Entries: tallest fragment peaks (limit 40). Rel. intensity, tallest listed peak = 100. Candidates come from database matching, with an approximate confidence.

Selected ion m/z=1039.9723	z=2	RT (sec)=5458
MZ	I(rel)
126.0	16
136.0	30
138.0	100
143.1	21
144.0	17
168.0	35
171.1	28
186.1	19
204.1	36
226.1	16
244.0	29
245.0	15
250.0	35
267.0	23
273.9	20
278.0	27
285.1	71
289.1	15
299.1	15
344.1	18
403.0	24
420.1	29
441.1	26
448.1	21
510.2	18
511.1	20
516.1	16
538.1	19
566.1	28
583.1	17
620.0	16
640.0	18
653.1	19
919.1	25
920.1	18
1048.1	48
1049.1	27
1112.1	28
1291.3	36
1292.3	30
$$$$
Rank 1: GLNYYLPM(ox)VEEDEHEPK
P(correct): 0.90
Elemental formula: C92H135N21O32S
Mass error: -0.1 ppm
Share of listed intensity explained: 28%
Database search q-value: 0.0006
Species: Homo sapiens
Order taken from the database: G1-L2, Y5-E13, H14-E15, P16-K17
Interpreted peaks: 244.0 [y2], 510.2 [y4], 171.1 [b2], 285.1 [b3], 448.1 [b4], 226.1 [y2-H2O], 267.0 [b3-H2O], 143.1 [a2], 420.1 [a4], 583.1 [a5], 136.0 [imm Y]

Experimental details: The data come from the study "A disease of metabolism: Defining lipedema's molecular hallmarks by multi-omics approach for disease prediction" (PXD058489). Source species: Homo sapiens. Sample details: run type: fraction series; material: subcutaneous adipose tissue; fraction: gel slice 1. Digest: trypsin. Run on Orbitrap Fusion Lumos. The fragment scans are low resolution (about ±0.5 m/z).